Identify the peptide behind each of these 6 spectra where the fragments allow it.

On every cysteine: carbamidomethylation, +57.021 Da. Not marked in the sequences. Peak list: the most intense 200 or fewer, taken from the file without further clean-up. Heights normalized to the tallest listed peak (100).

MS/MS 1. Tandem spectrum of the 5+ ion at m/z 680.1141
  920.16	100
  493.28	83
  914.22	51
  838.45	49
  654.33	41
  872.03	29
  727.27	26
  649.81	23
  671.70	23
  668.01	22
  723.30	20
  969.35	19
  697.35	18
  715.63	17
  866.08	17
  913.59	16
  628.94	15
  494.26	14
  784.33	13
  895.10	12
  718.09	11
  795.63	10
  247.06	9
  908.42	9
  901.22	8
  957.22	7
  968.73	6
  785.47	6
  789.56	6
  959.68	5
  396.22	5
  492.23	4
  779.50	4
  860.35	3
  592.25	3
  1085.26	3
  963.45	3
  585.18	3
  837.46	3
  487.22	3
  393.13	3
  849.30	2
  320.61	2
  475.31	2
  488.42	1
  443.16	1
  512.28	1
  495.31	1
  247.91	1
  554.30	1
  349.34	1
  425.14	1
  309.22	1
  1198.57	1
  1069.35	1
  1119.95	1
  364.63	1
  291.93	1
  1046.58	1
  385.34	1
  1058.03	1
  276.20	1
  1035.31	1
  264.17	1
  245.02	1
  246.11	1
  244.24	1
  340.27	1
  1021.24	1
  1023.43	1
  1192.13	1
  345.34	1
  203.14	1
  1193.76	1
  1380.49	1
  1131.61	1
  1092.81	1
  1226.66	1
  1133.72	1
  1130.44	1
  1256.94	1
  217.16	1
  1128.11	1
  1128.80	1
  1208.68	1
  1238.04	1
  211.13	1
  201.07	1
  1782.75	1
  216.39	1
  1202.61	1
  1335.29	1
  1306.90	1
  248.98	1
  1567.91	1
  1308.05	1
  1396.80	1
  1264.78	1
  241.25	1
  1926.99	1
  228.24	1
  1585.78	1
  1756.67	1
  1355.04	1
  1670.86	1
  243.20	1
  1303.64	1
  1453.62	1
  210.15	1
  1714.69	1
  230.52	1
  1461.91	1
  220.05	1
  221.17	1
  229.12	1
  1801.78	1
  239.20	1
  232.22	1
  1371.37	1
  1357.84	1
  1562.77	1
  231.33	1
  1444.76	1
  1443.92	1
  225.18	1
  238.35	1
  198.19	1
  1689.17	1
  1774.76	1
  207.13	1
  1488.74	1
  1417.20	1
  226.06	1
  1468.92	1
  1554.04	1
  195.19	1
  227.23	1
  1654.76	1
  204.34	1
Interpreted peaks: 396.22 y3 +SQR[Label:13C(6)] | 493.28 y4 +P | 247.06 y4²⁺ | 697.35 y6 +GF | 784.33 y7 +S | 393.13 y7²⁺ | 654.33 b11²⁺ | 901.22 b15²⁺ | 969.35 b16²⁺ +H | 723.30 b18³⁺ +MV | 838.45 b21³⁺ +SQE | 872.03 b22³⁺ +T | 920.16 b24³⁺ +SG | 968.73 b25³⁺ +F | 494.26 y4 isotope | 785.47 y7 isotope
Top candidate: SCHGR[Label:13C(6)]PPPQHFYNSEHMVSQETSGFPSQR[Label:13C(6)] [99%]
Calculated monoisotopic mass: 3395.5351 Da
Mass error: -0.3 ppm
Explained intensity: 56%
Bonds covered: 10 of 28
From protein: H/ACA ribonucleoprotein complex non-core subunit NAF1 (NAF1, Q96HR8)
Organism: Homo sapiens

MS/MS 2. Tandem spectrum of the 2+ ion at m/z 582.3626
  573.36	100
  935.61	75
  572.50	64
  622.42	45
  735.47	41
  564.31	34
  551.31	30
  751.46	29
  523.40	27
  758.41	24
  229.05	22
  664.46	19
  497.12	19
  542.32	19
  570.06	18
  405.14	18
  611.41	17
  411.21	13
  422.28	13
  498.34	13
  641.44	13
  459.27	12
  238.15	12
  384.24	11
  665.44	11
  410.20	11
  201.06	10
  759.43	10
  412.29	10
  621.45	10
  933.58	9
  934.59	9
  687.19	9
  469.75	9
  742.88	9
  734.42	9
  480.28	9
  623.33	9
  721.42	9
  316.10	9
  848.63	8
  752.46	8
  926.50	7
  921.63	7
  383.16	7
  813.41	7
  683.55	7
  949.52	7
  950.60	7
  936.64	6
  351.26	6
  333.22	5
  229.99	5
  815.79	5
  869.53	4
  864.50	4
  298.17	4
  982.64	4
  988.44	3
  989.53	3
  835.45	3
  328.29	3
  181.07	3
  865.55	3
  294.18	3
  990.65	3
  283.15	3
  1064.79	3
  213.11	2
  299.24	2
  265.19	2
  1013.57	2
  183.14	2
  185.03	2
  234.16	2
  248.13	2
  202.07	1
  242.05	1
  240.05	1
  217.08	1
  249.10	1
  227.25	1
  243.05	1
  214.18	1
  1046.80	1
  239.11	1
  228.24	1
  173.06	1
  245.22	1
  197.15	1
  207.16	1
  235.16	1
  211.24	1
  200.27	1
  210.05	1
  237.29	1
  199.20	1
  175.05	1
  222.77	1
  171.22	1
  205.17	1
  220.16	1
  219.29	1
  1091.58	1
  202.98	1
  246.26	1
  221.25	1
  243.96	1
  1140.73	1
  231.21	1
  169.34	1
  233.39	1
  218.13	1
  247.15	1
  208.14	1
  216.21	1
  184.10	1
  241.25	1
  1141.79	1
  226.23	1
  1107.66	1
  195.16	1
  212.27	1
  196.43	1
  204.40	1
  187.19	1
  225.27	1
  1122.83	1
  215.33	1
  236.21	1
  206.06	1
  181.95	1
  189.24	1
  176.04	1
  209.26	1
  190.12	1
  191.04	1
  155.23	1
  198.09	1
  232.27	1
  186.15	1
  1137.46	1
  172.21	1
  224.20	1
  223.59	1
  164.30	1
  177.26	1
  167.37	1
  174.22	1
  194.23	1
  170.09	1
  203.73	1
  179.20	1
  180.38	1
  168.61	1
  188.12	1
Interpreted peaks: 238.15 y2 +SK[Label:2H(4)] | 351.26 y3 +I | 422.28 y4 +A | 523.40 y5 +T | 622.42 y6 +V | 735.47 y7 +L | 848.63 y8 +L | 935.61 y9 +S | 1064.79 y10 +E | 229.05 b2 +VE | 316.10 b3 +S | 542.32 b5 +LL | 641.44 b6 +V | 813.41 b8 +TA | 926.50 b9 +I | 1013.57 b10 +S | 333.22 y3-H2O | 298.17 b3-H2O | 411.21 b4-H2O | 201.06 a2 | 573.36 prec-H2O²⁺ | 936.64 y9 isotope
Top candidate: VESLLVTAISK[Label:2H(4)] [99%]
Calculated monoisotopic mass: 1162.7111 Da
Mass error: -0.4 ppm
Explained intensity: 43%
Bonds covered: 10 of 10
From protein: ATP-dependent RNA helicase DHX15 (DHX15, O43143)
Organism: Homo sapiens

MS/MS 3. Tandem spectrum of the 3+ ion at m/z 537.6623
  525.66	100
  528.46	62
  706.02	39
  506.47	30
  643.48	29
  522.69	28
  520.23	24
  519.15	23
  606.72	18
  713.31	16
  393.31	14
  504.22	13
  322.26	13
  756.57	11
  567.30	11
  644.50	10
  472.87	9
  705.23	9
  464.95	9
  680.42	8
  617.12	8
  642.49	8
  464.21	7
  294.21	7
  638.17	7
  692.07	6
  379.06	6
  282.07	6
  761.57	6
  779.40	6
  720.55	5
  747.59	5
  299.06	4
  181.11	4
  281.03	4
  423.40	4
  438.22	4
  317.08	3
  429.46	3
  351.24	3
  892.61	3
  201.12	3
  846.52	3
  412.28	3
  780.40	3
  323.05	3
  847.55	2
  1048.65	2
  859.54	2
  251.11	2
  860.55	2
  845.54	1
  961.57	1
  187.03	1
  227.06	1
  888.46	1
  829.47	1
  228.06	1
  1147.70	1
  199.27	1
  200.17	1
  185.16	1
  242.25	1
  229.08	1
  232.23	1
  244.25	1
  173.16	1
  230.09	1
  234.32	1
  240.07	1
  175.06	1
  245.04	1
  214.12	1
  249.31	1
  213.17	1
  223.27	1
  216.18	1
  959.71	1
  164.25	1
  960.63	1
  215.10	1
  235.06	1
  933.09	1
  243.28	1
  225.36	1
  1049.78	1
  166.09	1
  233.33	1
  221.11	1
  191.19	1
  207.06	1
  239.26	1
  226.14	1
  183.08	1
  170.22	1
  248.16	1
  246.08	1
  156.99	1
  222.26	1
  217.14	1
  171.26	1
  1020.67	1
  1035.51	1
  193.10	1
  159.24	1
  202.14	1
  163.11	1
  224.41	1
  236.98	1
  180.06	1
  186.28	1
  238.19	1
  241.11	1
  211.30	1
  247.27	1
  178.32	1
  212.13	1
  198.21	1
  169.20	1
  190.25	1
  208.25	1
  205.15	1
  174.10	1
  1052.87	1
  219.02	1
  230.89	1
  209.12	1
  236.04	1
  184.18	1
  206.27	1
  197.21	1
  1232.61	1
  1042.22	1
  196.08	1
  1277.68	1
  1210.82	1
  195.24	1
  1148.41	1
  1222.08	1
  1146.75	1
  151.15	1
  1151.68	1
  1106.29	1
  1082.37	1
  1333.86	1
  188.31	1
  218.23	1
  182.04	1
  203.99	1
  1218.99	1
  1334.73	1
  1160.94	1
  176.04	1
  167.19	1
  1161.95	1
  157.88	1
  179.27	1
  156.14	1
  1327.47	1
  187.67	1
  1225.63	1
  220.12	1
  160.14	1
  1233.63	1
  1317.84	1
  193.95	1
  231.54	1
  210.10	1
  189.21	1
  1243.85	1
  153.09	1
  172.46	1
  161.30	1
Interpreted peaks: 181.11 y1 +R[Label:13C(6)] | 294.21 y2 +L | 351.24 y3 +G | 464.21 y4 +I | 706.02 y13²⁺ | 756.57 y14²⁺ +T | 201.12 b2 +VT | 747.59 y14-H2O²⁺
Top candidate: VTTVTEIGK[Label:2H(4)]DVIGLR[Label:13C(6)] [55%]

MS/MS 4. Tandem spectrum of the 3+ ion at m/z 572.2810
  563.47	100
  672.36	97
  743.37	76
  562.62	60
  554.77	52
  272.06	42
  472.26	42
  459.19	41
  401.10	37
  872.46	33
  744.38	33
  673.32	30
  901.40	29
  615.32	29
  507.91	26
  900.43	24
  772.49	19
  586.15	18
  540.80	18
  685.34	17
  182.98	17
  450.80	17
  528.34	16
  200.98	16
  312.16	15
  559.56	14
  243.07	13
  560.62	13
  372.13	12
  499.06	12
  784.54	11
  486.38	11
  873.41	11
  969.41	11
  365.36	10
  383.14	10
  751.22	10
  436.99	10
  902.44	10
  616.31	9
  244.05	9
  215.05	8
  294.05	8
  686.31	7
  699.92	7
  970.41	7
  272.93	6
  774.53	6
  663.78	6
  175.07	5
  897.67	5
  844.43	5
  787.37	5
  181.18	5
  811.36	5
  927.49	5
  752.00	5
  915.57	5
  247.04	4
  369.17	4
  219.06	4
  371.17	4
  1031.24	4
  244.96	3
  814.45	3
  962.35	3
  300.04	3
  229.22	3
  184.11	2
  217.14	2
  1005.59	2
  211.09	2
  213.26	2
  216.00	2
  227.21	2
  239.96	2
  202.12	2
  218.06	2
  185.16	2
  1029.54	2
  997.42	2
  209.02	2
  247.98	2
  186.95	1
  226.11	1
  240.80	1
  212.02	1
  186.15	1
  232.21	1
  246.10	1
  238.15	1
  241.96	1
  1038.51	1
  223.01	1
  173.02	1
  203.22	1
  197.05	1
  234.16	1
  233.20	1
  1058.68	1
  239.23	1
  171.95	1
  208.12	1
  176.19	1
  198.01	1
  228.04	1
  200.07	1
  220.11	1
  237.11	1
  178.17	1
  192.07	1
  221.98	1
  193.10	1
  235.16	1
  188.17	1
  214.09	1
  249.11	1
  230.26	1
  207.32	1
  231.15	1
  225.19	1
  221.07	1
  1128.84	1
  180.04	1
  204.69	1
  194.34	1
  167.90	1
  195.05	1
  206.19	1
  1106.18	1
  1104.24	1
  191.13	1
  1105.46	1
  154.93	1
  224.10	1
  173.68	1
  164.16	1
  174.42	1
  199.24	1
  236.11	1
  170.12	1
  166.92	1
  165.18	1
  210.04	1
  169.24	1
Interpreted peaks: no assignments
Top candidate: no peptide assigned

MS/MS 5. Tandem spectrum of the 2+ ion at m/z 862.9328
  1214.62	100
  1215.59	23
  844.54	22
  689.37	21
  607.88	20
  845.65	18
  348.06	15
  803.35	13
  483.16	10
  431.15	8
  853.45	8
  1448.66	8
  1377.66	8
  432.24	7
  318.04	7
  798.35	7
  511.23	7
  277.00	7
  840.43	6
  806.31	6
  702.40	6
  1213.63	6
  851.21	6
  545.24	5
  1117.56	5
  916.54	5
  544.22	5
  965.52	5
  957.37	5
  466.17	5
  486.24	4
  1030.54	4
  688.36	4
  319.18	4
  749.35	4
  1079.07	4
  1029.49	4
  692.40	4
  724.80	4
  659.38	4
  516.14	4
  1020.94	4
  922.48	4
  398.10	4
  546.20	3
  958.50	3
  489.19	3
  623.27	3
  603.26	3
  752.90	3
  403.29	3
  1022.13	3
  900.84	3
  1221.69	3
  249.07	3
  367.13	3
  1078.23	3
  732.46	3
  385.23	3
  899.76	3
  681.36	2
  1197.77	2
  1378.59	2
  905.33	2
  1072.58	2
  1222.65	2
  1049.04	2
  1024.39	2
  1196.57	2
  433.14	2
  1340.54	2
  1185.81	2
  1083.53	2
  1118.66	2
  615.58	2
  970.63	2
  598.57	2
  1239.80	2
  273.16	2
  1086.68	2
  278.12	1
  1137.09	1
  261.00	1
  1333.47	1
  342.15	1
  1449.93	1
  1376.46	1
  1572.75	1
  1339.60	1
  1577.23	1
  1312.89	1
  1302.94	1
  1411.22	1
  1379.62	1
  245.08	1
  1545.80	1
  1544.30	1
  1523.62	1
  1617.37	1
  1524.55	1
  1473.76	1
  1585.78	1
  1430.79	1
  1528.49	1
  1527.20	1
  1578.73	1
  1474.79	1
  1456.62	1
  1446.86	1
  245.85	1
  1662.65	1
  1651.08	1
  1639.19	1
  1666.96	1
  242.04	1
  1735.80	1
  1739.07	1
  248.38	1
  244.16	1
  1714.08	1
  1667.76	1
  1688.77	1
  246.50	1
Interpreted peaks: 385.23 y3 +GFR[Label:13C(6)] | 486.24 y4 +T | 702.40 y6 +SE | 803.35 y7 +T | 916.54 y8 +I | 1030.54 y9 +N | 1117.56 y10 +S | 1214.62 y11 +P | 607.88 y11²⁺ | 1377.66 y12 +Y | 689.37 y12²⁺ | 1448.66 y13 +A | 724.80 y13²⁺ | 806.31 y14²⁺ +Y | 277.00 b2 +IY | 348.06 b3 +A | 511.23 b4 +Y | 922.48 b8 | 367.13 y3-H2O | 1196.57 y11-H2O | 905.33 b8-NH3 | 1221.69 b11-H2O | 249.07 a2 | 483.16 a4 | 1118.66 y10 isotope | 1215.59 y11 isotope | 1378.59 y12 isotope
Top candidate: IYAYPSNITSETGFR[Label:13C(6)] [99%]
Calculated monoisotopic mass: 1723.8513 Da
Mass error: -0.1 ppm
Explained intensity: 54%
Bonds covered: 11 of 14
From protein: Transmembrane protein 192 (TMEM192, Q8IY95)
Organism: Homo sapiens

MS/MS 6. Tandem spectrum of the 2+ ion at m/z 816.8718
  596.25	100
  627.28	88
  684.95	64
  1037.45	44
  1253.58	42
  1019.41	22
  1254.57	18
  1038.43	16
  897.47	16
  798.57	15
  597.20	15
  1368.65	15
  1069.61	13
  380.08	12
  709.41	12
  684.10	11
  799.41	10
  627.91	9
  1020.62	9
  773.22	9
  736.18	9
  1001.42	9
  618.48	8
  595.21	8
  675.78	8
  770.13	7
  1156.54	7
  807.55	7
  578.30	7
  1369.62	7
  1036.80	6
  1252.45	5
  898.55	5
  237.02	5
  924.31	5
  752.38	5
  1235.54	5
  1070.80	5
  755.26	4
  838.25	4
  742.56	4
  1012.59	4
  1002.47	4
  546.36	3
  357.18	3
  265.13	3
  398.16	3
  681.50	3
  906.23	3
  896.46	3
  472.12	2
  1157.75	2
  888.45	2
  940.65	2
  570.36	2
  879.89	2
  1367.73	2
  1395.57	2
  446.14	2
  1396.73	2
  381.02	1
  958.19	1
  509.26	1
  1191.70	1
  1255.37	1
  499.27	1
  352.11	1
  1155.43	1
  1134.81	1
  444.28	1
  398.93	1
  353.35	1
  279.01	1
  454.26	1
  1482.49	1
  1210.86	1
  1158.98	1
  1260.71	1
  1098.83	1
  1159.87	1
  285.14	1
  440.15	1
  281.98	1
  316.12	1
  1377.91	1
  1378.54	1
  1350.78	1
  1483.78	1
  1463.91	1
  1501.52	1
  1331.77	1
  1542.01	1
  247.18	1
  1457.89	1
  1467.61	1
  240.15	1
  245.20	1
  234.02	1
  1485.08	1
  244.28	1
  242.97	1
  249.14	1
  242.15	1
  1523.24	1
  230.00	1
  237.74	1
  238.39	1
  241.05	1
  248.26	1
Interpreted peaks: 398.16 y3 +CSK[Label:2H(4)] | 596.25 y5 +PT | 709.41 y6 +L | 897.47 y8 +ST | 1012.59 y9 +D | 1069.61 y10 +G | 1156.54 y11 +S | 1253.58 y12 +P | 627.28 y12²⁺ | 1368.65 y13 +D | 684.95 y13²⁺ | 265.13 b2 +TY | 380.08 b3 +D | 736.18 b7 | 924.31 b9 +ST | 1037.45 b10 +L | 578.30 y5-H2O | 618.48 y12-H2O²⁺ | 675.78 y13-H2O²⁺ | 546.36 b5-H2O | 906.23 b9-H2O | 1019.41 b10-H2O | 237.02 a2 | 896.46 a9 | 381.02 b3 isotope | 597.20 y5 isotope | 898.55 y8 isotope | 1038.43 b10 isotope | 1070.80 y10 isotope | 1254.57 y12 isotope | 1369.62 y13 isotope
Top candidate: TYDPSGDSTLPTCSK[Label:2H(4)] [99%]
Calculated monoisotopic mass: 1631.7287 Da
Mass error: +0.2 ppm
Explained intensity: 75%
Bonds covered: 9 of 14
From protein: Nucleolar protein 58 (NOP58, Q9Y2X3)
Organism: Homo sapiens

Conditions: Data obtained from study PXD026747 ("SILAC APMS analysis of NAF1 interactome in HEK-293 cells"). Organism(s): Homo sapiens. SILAC (light/medium/heavy) GFP-Trap IP, SDS-PAGE, ten gel slices, in-gel trypsin digestion, nanoLC on LTQ Orbitrap Elite, CID in ion trap. Enzyme used for proteolysis: trypsin. For these measurements the instrument was LTQ Orbitrap Elite. Fragment m/z values are accurate only to about 0.5.